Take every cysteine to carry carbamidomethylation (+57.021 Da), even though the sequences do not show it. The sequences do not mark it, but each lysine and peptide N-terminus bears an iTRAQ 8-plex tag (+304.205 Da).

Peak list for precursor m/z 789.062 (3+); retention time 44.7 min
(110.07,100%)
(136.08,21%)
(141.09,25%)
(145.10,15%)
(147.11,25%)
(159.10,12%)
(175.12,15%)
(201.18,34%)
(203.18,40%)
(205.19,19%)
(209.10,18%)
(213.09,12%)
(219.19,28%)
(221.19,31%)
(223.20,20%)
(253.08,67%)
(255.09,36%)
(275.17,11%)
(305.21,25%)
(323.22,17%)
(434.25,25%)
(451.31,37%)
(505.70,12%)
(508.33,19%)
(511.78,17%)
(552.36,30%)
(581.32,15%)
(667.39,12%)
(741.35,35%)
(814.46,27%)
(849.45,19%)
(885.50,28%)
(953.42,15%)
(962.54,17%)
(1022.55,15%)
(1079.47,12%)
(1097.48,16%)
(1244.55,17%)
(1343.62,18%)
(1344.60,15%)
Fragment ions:
mz,ion
110.07,immonium H
209.10,internal HA
213.09,internal PD
434.25,b1
451.31,y1
511.78,y6++
552.36,y2
581.32,b2
667.39,y3
741.35,b3
814.46,y4
885.50,y5
953.42,b5
1022.55,y6
1079.47,b7-H2O
1097.48,b7
1244.55,b8
1343.62,b9
Peptide: EFCPDGSFVHAFDTK (confidence 99%)
Chemical formula: C93[13C]14H157N25[15N]2O31S; Explained intensity: 46%; Bond coverage: 12 of 14; Species: Penaeus vannamei

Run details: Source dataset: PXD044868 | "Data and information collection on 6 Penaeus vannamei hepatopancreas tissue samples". In terms of species, the sample is from Penaeus vannamei. Conditions of this sample: material: hepatopancreas; treatment: white spot syndrome virus infection; time: 12 h post infection. Protease used: trypsin. Data acquired on Q Exactive HF.